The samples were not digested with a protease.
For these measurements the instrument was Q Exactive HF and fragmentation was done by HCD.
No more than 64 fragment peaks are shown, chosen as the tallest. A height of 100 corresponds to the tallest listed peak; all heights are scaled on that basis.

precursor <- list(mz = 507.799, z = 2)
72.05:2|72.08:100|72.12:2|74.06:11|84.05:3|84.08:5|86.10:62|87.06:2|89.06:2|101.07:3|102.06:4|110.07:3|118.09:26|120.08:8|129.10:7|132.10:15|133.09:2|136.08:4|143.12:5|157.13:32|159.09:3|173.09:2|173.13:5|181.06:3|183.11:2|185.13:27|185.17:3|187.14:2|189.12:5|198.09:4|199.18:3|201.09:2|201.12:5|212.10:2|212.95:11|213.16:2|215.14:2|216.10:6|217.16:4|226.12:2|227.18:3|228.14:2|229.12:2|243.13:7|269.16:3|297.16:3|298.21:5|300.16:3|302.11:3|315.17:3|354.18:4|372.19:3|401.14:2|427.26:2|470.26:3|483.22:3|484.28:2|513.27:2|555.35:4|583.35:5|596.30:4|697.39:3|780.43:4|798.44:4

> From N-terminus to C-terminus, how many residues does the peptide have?
Residues: 10.

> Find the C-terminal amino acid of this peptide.
V (valine).

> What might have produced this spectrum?
ALLEGVNTVV - confident

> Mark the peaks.
72.08 [immonium V], 74.06 [immonium T], 84.05 [immonium E-H2O], 86.10 [immonium L/I], 87.06 [immonium N], 102.06 [immonium E], 118.09 [y(1)], 157.13 [a(2)], 173.13 [int. TV-CO], 183.11 [int. TV-H2O], 185.13 [b(2)], 198.09 [int. NT-H2O], 199.18 [int. LL-CO], 201.12 [int. TV], 215.14 [int. LE-CO], 216.10 [int. NT], 217.16 [y(2)], 227.18 [int. LL], 243.13 [int. LE], 297.16 [int. VNT-H2O], 298.21 [b(3)], 300.16 [int. LEG], 315.17 [int. VNT], 372.19 [int. GVNT], 427.26 [b(4)], 484.28 [b(5)], 555.35 [a(6)], 583.35 [b(6)], 697.39 [b(7)], 780.43 [b(8)-H2O], 798.44 [b(8)]

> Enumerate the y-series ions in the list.
y1 and y2.

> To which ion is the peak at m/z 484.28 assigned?
m/z 484.28 = b(5); the first 5 residues (ALLEG), charge 1+.